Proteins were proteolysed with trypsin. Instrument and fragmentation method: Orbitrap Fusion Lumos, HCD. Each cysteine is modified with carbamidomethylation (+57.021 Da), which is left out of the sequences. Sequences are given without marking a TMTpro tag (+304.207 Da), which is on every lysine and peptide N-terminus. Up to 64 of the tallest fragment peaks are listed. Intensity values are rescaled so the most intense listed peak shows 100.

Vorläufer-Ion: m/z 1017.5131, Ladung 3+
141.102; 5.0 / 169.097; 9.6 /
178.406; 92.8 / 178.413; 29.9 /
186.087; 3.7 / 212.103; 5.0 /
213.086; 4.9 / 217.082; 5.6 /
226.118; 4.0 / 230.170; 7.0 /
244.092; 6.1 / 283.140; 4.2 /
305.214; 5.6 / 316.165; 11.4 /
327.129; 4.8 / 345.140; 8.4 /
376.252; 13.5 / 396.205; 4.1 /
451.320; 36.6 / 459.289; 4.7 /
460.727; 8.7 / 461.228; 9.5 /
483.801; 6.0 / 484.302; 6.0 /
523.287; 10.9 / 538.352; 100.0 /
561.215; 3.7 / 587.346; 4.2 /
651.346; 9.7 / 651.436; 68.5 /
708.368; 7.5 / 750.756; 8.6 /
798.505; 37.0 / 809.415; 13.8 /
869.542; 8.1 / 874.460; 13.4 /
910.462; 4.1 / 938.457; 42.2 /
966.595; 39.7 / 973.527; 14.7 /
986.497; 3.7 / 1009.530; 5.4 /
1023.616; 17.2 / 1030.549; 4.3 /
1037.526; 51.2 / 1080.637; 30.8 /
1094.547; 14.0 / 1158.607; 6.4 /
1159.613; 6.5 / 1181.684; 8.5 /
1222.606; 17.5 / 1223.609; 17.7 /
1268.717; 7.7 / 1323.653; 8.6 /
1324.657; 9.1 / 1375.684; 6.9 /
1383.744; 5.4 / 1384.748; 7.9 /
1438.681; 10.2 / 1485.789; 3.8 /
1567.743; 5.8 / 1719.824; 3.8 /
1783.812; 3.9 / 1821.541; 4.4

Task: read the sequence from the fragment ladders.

At charge 3+, a precursor m/z of 1017.5131 gives a neutral mass of 3049.517 Da.

y series, C-terminal residue first, counted from water plus a proton (19.018):
y1 451.320: +432.302 = K(+304.21)
y2 538.352: +87.032 = S
y3 651.436: +113.084 = L/I
y4 798.505: +147.069 = F
y5 869.542: +71.037 = A
y6 966.595: +97.053 = P
y7 1023.616: +57.021 = G
y8 1080.637: +57.021 = G
y9 1181.684: +101.047 = T
y10 1268.717: +87.033 = S
y11 1383.744: +115.027 = D
From the end of the y ladder to the whole peptide (MH+): 1666.78 = a gap (residues unknown)

With a proton (1.007) as the starting point, the b ladder from the N-terminus reads:
b1 376.252: +375.245 = A with the terminal +304.21
b2 523.287: +147.035 = M(+15.99)
b3 651.346: +128.059 = Q
b4 708.368: +57.022 = G
b5 809.415: +101.047 = T
b6 938.457: +129.042 = E
b7 1037.526: +99.069 = V
b8 1094.547: +57.021 = G
b9 1222.606: +128.059 = Q
b10 1323.653: +101.047 = T
b11 1438.681: +115.028 = D

From b 1438.681, y 1383.744 and the neutral mass: 229.11 = perhaps Q + T (order unknown)

These steps get as far as AM(+15.99)QGTEVGQTD(229.11 Da)DSTGGPAFLSK, leaving the gaps open. L stands for leucine or isoleucine, which have the same mass.

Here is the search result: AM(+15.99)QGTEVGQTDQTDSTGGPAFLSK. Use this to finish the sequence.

229.11 Da is QT, whose residues add up to 229.106.
Whole peptide: calculated 3049.516 Da, measured 3049.517.

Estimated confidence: 0.99
Peaks accounted for: 141.10 (internal-PA-CO); 169.10 (internal-PA); 186.09 (internal-QG); 212.10 (internal-GGP); 217.08 (internal-TD); 226.12 (internal-GPA); 244.09 (internal-DQ); 283.14 (internal-GGPA); 305.21 (whole tag); 316.17 (internal-PAF); 327.13 (internal-QTD-H2O); 345.14 (internal-QTD); 376.25 (b_1); 451.32 (y_1); 459.29 (b_2-CH4SO); 483.80 (y_6^2); 484.30 (y_6^2 isotope); 523.29 (b_2); 538.35 (y_2); 587.35 (b_3-CH4SO); 651.35 (b_3); 651.44 (y_3); 708.37 (b_4); 798.51 (y_4); 809.42 (b_5); 869.54 (y_5); 874.46 (b_6-CH4SO); 910.46 (a_6); 938.46 (b_6); 966.60 (y_6); 973.53 (b_7-CH4SO); 1009.53 (a_7); 1023.62 (y_7); 1030.55 (b_8-CH4SO); 1037.53 (b_7); 1080.64 (y_8); 1094.55 (b_8); 1158.61 (b_9-CH4SO); 1159.61 (b_9-CH4SO isotope); 1181.68 (y_9); 1222.61 (b_9); 1223.61 (b_9 isotope); 1268.72 (y_10); 1323.65 (b_10); 1324.66 (b_10 isotope); 1383.74 (y_11); 1384.75 (y_11 isotope); 1438.68 (b_11)